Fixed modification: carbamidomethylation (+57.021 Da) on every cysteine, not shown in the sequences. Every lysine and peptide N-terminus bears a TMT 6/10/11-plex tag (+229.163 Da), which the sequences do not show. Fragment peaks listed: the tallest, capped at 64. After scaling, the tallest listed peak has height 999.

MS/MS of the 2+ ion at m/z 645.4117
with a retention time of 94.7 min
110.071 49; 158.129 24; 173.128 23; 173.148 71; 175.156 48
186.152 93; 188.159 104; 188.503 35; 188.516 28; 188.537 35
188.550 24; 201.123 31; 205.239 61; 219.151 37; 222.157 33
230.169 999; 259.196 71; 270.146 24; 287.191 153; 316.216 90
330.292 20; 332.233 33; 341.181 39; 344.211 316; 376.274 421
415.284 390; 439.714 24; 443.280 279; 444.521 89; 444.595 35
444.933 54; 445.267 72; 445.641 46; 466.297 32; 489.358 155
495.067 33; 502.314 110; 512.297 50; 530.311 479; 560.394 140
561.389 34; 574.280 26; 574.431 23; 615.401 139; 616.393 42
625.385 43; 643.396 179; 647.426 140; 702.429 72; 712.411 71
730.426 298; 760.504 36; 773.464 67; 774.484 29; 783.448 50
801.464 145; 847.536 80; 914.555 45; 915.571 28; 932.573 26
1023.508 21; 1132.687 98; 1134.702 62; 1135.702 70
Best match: GGVSLSALK, confident, 99%
Formula: C52[13C]8H106N12[15N]2O16
Theoretical neutral mass: 1288.8120 Da
Error: -2.5 ppm
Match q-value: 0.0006
Measured neutral mass: 1288.809 Da
Residues whose order the peaks leave open: none
Explained peaks:
whole tag: 230.169
b4+: 530.311
y1+: 376.274
a3+: 415.284
b2+: 344.211
b6+: 730.426
b3+: 443.280
b5+: 643.396
y2+: 489.358
b1+: 287.191
b7+: 801.464
y4+: 647.426
y3+: 560.394
a5+: 615.401
y8++: 502.314
a2+: 316.216
y6+: 847.536
a6+: 702.429
a1+: 259.196
b6-H2O+: 712.411
a7+: 773.464
b4-H2O+: 512.297
b7-H2O+: 783.448
b8+: 914.555
b5-H2O+: 625.385
a5+ 13C: 616.393
y5+: 760.504
y3+ 13C: 561.389
internal SL: 201.123
b8+ 13C: 915.571
internal SL-CO: 173.128

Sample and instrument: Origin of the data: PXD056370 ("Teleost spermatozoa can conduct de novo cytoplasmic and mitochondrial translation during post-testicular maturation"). The sample analysed here came from Sparus aurata. The proteins had been digested by trypsin. For these spectra the fragmentation method was HCD.